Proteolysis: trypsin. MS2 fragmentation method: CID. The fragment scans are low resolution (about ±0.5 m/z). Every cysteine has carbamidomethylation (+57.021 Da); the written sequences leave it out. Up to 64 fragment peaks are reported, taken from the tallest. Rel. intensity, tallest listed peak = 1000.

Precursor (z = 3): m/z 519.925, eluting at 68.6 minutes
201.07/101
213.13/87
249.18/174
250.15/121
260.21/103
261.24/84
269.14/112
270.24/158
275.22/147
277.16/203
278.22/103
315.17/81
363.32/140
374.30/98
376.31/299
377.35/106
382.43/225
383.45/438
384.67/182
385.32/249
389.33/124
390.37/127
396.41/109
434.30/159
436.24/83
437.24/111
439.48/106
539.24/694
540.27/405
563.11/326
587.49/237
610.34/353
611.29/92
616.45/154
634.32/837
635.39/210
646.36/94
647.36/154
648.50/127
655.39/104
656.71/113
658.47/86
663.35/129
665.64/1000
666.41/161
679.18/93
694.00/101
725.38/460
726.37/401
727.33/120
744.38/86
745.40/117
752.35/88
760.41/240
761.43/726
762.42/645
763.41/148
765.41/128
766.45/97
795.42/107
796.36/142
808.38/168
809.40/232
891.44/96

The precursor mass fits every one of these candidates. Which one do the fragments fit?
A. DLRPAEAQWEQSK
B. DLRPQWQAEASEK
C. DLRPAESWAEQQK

B (DLRPQWQAEASEK). Matches among the b and y ions: 6 for A, 11 for B and 6 for C.

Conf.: 0.99
Ions assigned: 363.32: y3, 434.30: y4, 634.32: y6, 539.24: y9(2+), 587.49: y10(2+), 665.64: y11(2+), 385.32: b3, 610.34: b5, 796.36: b6, 563.11: b9(2+), 611.29: b5 M+1, 635.39: y6 M+1